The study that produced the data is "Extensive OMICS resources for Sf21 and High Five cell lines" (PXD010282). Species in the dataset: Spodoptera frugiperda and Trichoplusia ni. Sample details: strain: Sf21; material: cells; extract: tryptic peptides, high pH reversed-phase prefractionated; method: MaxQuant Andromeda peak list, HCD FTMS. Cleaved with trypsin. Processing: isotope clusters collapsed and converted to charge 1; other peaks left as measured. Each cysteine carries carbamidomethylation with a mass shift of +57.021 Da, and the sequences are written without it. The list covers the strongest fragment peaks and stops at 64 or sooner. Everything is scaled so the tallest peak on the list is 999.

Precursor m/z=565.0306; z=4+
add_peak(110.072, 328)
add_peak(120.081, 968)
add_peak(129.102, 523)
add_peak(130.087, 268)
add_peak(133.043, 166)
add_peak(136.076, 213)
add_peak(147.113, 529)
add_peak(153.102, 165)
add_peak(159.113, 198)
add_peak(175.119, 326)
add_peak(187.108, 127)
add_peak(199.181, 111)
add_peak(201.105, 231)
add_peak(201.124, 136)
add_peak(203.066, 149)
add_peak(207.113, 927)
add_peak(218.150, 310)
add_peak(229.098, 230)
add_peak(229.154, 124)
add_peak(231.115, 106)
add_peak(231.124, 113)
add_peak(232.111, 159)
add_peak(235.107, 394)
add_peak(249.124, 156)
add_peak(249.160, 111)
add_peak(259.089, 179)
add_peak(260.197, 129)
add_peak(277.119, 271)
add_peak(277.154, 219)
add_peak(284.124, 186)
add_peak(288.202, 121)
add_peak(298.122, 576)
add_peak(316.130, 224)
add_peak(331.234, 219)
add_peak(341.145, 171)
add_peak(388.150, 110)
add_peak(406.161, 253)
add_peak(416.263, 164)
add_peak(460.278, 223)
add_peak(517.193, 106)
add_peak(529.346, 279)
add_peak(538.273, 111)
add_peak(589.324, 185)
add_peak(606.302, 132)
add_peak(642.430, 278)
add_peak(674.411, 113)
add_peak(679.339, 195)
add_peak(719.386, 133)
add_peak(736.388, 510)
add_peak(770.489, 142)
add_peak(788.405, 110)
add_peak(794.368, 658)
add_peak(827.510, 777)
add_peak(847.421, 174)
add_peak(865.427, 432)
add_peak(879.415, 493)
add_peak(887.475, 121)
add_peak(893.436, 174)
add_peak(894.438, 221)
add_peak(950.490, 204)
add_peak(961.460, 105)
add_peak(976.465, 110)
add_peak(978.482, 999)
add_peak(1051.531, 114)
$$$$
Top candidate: KHPNEICVPMSVEFEELAK
Est. probability: 50%
Lower-ranked matches: KHPNEICVPMSVEFEEIAK (confidence 50%)
Measured neutral mass: 2256.093 Da
Assignments, assuming the first: {"147.113": "y1", "218.150": "y2", "331.234": "y3", "460.278": "y4", "589.324": "y5", "736.388": "y6", "865.427": "y7", "1051.531": "y9", "606.302": "b5", "719.386": "b6", "879.415": "b7", "978.482": "b8", "538.273": "b9^2", "129.102": "y1-H2O", "130.087": "y1-NH3", "201.124": "y2-NH3", "847.421": "y7-H2O", "961.460": "b8-NH3", "950.490": "a8", "298.122": "internal PMS-H2O", "316.130": "internal PMS", "341.145": "internal PNE", "388.150": "internal EFE-H2O", "406.161": "internal EFE", "110.072": "imm. H", "120.081": "imm. F", "133.043": "imm. C(cam)"}